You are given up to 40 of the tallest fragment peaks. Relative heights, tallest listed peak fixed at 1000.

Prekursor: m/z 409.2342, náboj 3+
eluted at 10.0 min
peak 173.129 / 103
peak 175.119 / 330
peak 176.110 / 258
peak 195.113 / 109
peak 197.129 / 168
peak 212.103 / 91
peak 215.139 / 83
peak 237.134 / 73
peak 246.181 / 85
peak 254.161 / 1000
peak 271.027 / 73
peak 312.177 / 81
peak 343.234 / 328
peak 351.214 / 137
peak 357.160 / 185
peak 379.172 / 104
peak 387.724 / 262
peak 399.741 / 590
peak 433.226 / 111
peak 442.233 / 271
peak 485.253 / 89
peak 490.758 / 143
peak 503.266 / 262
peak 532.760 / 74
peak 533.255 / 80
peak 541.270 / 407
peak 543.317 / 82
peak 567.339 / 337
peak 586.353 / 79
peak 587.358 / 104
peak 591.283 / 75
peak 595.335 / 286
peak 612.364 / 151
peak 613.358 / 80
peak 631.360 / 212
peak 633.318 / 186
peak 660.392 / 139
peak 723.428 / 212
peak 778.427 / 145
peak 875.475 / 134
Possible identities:
#1 RPPPFKC(+57.02)PVK (secure)
Modified residues: carbamidomethylation on C7 | Neutral mass: 1224.681 Da
Peak identities: 176.110 = b3 2+ | 195.113 = internal PP | 197.129 = internal PV | 237.134 = b2-NH3 | 246.181 = y2 | 254.161 = b2 | 343.234 = y3 | 351.214 = b3 | 357.160 = internal C(+57.02)PV | 433.226 = b7-H2O 2+ | 442.233 = b7 2+ | 485.253 = y4-H2O | 490.758 = b8 2+ | 503.266 = y4 | 533.255 = internal PFKC(+57.02) | 567.339 = a5 | 595.335 = b5 | 631.360 = y5 | 723.428 = b6 | 778.427 = y6 | 875.475 = y7

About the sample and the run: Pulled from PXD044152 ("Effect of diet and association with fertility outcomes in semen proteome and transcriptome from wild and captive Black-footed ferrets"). Sample species: Mustela nigripes. Conditions of this sample: material: semen (pooled by diet group); method: C18 nanoLC 60 min, Orbitrap Exploris 480, data-dependent acquisition. The digest was prepared with trypsin.